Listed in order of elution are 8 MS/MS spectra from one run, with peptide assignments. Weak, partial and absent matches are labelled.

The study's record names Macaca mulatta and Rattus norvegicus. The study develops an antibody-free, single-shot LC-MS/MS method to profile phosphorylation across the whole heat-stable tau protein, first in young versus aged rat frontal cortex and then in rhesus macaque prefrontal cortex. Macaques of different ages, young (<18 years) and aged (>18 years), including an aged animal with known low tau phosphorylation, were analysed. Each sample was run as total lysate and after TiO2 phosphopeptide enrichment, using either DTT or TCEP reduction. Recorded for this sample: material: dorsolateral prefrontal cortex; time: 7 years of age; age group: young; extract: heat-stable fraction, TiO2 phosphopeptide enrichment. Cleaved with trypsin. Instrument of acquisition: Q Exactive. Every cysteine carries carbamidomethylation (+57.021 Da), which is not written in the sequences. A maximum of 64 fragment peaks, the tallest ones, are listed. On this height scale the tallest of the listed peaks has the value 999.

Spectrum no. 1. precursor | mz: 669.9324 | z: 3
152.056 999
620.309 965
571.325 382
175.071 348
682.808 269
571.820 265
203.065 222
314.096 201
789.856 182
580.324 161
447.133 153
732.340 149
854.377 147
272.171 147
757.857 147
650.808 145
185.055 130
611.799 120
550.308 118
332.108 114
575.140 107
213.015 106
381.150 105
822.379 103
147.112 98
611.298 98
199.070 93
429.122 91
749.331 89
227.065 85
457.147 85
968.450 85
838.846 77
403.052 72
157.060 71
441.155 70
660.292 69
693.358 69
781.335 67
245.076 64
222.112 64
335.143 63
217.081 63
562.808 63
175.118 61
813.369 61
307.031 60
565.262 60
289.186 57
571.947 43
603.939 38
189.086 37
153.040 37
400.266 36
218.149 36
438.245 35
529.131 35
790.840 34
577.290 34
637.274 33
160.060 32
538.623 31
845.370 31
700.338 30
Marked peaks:
  147.112 y1
  218.149 y2
  289.186 y3
  565.262 y5
  693.358 y6
  781.335 y13²⁺
  838.846 y14²⁺
  203.065 b2
  332.108 b3
  447.133 b4
  682.808 y12-H3PO4²⁺
  732.340 y13-H3PO4²⁺
  749.331 y13-CH4SO²⁺
  789.856 y14-H3PO4²⁺
  854.377 y15-H3PO4²⁺
  185.055 b2-H2O
  314.096 b3-H2O
  429.122 b4-H2O
  175.071 a2
  637.274 parent-H3PO4³⁺
Ranked matches:
1) DSEDVSERDS(+79.97)DKEM(+15.99)AAK | 65%
2) DSEDVS(+79.97)ERDSDKEM(+15.99)AAK | 30%

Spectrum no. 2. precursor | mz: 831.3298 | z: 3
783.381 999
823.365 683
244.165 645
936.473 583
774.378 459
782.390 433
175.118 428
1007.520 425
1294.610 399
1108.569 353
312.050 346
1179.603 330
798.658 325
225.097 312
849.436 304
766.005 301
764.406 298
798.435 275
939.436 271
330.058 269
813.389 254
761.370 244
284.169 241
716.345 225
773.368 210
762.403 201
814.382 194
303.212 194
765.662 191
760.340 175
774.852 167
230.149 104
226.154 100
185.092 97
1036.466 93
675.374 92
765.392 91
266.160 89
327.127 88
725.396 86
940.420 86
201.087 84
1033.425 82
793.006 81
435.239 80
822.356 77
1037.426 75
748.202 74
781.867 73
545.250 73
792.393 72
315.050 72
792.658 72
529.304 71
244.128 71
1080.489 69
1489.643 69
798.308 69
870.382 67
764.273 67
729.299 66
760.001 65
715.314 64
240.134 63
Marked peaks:
  175.118 y1
  675.374 y7
  762.403 y8
  849.436 y9
  936.473 y10
  1007.520 y11
  1108.569 y12
  1179.603 y13
  1294.610 y14
  716.345 y15²⁺
  225.097 b2
  748.202 b7-H3PO4
  798.658 parent-H3PO4³⁺
  244.128 int ATA
Ranked matches:
1) HSDS(+79.97)GS(+79.97)DSKHDATASSSSAAATVR | 50%
2) HSDS(+79.97)GSDS(+79.97)KHDATASSSSAAATVR | 20%
3) HSDSGS(+79.97)DS(+79.97)KHDATASSSSAAATVR | 15%
4) HS(+79.97)DSGS(+79.97)DSKHDATASSSSAAATVR | 5%

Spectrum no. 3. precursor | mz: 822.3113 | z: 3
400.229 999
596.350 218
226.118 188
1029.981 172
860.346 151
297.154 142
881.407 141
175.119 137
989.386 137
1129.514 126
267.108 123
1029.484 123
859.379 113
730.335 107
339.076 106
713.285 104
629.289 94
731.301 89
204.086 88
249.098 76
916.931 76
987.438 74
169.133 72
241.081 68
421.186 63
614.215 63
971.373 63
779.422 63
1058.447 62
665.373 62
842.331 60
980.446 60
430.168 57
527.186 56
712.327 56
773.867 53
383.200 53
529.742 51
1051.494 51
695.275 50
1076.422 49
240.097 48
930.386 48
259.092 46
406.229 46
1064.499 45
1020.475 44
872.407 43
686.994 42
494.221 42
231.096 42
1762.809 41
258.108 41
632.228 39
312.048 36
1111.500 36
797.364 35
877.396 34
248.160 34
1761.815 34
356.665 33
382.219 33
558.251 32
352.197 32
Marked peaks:
  175.119 y1
  400.229 y3
  596.350 y5
  877.396 y7
  267.108 b2
  430.168 b3
  632.228 b5
  731.301 b6
  860.346 b7
  989.386 b8
  1076.422 b9
  382.219 y3-H2O
  383.200 y3-NH3
  665.373 y6-H3PO4
  779.422 y7-H3PO4
  859.379 y7-H2O
  249.098 b2-H2O
  527.186 b4-H2O
  614.215 b5-H2O
  713.285 b6-H2O
  842.331 b7-H2O
  971.373 b8-H2O
  226.118 int PQ
  231.096 int EE-CO
  241.081 int EE-H2O
  259.092 int EE
Ranked matches:
1) EHYDSVEESS(+79.97)ESENS(+79.97)PVPQR | 45%
2) EHYDSVEESSES(+79.97)ENS(+79.97)PVPQR | 45%
3) EHYDSVEES(+79.97)SESENS(+79.97)PVPQR | 5%

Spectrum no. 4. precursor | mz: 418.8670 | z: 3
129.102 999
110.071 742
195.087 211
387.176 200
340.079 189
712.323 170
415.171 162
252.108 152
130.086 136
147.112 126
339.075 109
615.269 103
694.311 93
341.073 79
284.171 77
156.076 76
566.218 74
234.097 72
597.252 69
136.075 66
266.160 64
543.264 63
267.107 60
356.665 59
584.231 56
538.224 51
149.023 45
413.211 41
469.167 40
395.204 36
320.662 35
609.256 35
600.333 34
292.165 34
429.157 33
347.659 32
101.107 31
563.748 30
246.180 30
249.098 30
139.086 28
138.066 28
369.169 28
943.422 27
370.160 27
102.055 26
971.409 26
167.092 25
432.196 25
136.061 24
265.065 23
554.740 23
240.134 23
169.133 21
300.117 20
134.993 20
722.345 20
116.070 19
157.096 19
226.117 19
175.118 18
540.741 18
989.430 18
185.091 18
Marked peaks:
  147.112 y1
  284.171 y2
  413.211 y3
  615.269 y5
  712.323 y6
  356.665 y6²⁺
  195.087 b2
  252.108 b3
  415.171 b4
  543.264 b5
  320.662 b6²⁺
  971.409 b9
  554.740 b10²⁺
  129.102 y1-H2O
  130.086 y1-NH3
  266.160 y2-H2O
  395.204 y3-H2O
  694.311 y6-H2O
  347.659 y6-H2O²⁺
  234.097 b3-H2O
  167.092 a2
  387.176 a4
  943.422 a9
  157.096 int PS-CO
  185.091 int PS
  249.098 int EH-H2O
  267.107 int EH
  292.165 int YK
  300.117 int PSD
  429.157 int PSDE
  469.167 int SDEH
  566.218 int PSDEH
  101.107 imm. K
  102.055 imm. E
  110.071 imm. H
  136.075 imm. Y
Ranked matches:
1) HGGYKPSDEHK | 99%
Modifications: none | Elemental formula: C54H79N17O18 | Mass error: +0.2 ppm | Explained intensity: 78% | Bonds covered: 8 of 10 | Order taken from the database: H1-G2, S7-D8

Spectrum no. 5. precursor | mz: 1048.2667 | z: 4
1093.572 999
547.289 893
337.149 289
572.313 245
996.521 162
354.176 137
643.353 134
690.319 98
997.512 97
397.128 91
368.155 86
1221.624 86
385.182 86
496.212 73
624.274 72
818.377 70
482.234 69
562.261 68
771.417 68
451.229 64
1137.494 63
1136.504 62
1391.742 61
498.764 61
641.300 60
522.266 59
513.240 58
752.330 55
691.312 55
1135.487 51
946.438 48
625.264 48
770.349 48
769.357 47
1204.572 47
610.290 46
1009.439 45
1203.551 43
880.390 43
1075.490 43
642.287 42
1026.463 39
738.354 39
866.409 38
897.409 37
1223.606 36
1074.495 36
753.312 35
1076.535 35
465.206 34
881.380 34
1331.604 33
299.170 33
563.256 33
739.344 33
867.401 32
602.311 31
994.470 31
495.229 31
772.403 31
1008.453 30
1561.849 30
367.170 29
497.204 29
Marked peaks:
  572.313 y5
  643.353 y6
  771.417 y7
  996.521 y9
  498.764 y9²⁺
  1093.572 y10
  547.289 y10²⁺
  1221.624 y11
  1391.742 y13
  1561.849 y15
  354.176 b3
  451.229 b4
  1076.535 y10-NH3
  602.311 y11-H2O²⁺
  337.149 b3-NH3
  562.261 b5-NH3
  690.319 b6-NH3
  818.377 b7-NH3
  946.438 b8-NH3
  1074.495 b9-NH3
  299.170 int QGL
  385.182 int QQQ
  482.234 int QPQQ
  513.240 int QQQQ
  522.266 int PPQQA
  610.290 int PQQQQ
  738.354 int PQQQQQ
  1075.490 b9-NH3 M+1
Ranked matches:
1) QPQPQQQQQQQQQQQQQQQQQGLGLQPPQQAPTQAR via the M+1 peak | 90%
Modifications: none | Elemental formula: C172H278N62O61 | Explained intensity: 71% | Bonds covered: 10 of 35 | Order taken from the database: Q1-Q3, G22-L23, G24-L25, P28-Q29, P32-R36

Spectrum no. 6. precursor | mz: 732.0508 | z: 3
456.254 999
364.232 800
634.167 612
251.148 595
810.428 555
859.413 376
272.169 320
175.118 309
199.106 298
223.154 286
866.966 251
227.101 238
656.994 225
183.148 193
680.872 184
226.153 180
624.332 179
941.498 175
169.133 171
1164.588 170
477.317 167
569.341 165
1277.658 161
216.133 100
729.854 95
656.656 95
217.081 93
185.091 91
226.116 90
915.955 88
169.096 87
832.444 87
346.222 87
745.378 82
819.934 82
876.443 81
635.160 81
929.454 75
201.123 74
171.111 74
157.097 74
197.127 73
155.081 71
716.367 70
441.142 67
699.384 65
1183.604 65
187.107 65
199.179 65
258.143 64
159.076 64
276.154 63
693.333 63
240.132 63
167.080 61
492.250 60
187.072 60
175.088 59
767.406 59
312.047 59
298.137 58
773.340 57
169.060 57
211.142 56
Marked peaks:
  175.118 y1
  456.254 y4
  729.854 y13²⁺
  859.413 y16²⁺
  915.955 y17²⁺
  656.656 y18³⁺
  364.232 b3
  477.317 b4
  680.872 y13-H3PO4²⁺
  810.428 y16-H3PO4²⁺
  866.966 y17-H3PO4²⁺
  346.222 b3-H2O
  199.179 a2
  699.384 parent-H3PO4³⁺
  298.137 int APE
Ranked matches:
1) LIHLSTAPEATLPARS(+79.97)PPSR | 80%
2) LIHLSTAPEAT(+79.97)LPARSPPSR | 10%

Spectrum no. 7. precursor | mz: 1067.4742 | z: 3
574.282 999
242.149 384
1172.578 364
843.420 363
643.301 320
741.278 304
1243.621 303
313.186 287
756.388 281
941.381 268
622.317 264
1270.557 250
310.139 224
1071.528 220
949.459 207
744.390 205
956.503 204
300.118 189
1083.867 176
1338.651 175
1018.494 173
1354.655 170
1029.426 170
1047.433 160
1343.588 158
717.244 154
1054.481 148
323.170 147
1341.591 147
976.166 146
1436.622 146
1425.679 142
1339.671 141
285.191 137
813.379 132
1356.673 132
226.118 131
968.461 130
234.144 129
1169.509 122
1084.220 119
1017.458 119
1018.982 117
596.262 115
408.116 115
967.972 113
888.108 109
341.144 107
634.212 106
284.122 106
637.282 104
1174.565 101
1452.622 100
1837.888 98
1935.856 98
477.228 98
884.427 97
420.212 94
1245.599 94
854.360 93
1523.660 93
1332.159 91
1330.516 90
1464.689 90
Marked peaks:
  234.144 y2
  420.212 y4
  477.228 y5
  574.282 y6
  741.278 y7
  854.360 y8
  941.381 y9
  1054.481 y10
  1169.509 y11
  1270.557 y12
  1341.591 y13
  242.149 b3
  313.186 b4
  1047.433 b10
  1343.588 b14
  643.301 y7-H3PO4
  756.388 y8-H3PO4
  843.420 y9-H3PO4
  956.503 y10-H3PO4
  1071.528 y11-H3PO4
  1172.578 y12-H3PO4
  1243.621 y13-H3PO4
  1452.622 y14-NH3
  1523.660 y15-NH3
  622.317 b7-H3PO4
  949.459 b10-H3PO4
  1029.426 b10-H2O
  1174.565 b13-H3PO4
  1245.599 b14-H3PO4
  285.191 a4
  226.118 int PAG
  341.144 int PGGE
  408.116 int PET(+79.97)
  634.212 int PET(+79.97)PE
Ranked matches:
1) AGLAPET(+79.97)PETPAGASETAQATDLSLS(+79.97)PGGESK | 98%
Modifications: phosphorylation on T7 and phosphorylation on S26 | Elemental formula: C127H208N34O58P2 | Mass error: +5.0 ppm | Explained intensity: 64% | Bonds covered: 15 of 31 | Order taken from the database: A1-L3, P5-T10, P11-A14, S15-Q19, G29-E30, S31-K32

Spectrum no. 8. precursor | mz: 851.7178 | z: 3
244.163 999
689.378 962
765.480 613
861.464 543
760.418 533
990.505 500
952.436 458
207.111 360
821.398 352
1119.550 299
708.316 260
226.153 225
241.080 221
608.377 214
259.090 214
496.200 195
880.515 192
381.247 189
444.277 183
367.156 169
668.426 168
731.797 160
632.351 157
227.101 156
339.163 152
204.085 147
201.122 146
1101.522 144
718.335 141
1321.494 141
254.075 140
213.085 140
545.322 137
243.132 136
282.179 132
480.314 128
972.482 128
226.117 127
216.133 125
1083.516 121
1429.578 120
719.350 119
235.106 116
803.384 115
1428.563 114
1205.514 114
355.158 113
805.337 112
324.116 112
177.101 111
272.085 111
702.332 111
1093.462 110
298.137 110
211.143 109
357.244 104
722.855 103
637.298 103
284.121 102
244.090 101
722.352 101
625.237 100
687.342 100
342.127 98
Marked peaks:
  244.163 y2
  357.244 y3
  444.277 y4
  545.322 y5
  632.351 y6
  689.378 y7
  760.418 y8
  861.464 y9
  990.505 y10
  1119.550 y11
  235.106 b2
  708.316 b6
  821.398 b7
  952.436 b8
  1321.494 b11
  226.153 y2-H2O
  972.482 y10-H2O
  1101.522 y11-H2O
  803.384 b7-H2O
  207.111 a2
  201.122 int SL
  211.143 int LP
  216.133 int SK
  241.080 int EE-H2O
  243.132 int EL
  259.090 int EE
Ranked matches:
1) SFSKEELMSS(+79.97)DLEETAGSTSLPK | 55%
2) SFSKEELMS(+79.97)SDLEETAGSTSLPK | 45%